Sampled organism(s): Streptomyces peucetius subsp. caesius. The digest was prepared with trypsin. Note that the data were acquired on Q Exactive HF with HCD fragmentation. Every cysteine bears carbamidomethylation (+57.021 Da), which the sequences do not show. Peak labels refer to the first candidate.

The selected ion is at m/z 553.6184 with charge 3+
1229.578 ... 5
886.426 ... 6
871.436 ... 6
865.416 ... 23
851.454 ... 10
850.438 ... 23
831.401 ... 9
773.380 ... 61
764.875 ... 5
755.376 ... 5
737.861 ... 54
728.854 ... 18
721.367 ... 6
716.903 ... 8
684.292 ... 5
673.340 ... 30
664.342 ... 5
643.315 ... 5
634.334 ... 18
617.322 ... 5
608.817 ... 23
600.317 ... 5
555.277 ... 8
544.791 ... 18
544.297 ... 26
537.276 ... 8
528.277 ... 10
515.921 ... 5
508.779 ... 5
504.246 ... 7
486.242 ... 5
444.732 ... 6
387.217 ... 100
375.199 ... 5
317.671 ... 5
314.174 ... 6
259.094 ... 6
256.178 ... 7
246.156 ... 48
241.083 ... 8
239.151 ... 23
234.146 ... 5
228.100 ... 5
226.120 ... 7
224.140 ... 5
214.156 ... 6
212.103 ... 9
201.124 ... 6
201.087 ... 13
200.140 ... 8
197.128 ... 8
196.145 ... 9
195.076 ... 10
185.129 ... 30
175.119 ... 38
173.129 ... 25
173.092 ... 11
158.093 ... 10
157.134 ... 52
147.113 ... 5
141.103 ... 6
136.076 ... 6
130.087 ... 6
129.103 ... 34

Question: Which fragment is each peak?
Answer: 175.12 is y1+ | 246.16 is y2+ | 375.20 is y3+ | 504.25 is y4+ | 387.22 is y6++ | 444.73 is y7++ | 508.78 is y8++ | 544.30 is y9++ | 608.82 is y10++ | 673.34 is y11++ | 737.86 is y12++ | 773.38 is y13++ | 515.92 is y13+++ | 185.13 is b2+ | 314.17 is b3+ | 886.43 is b8+ | 158.09 is y1-NH3+ | 643.32 is y5-NH3+ | 871.44 is y7-NH3+ | 664.34 is y11-H2O++ | 728.85 is y12-H2O++ | 157.13 is a2+ | 173.09 is internal AE-CO | 200.14 is internal AK | 201.09 is internal AE | 241.08 is internal EE-H2O | 259.09 is internal EE | 528.28 is internal LREE

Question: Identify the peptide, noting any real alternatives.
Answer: LAEEEAKDLREEAR
Posterior probability: 99%
Runners-up: none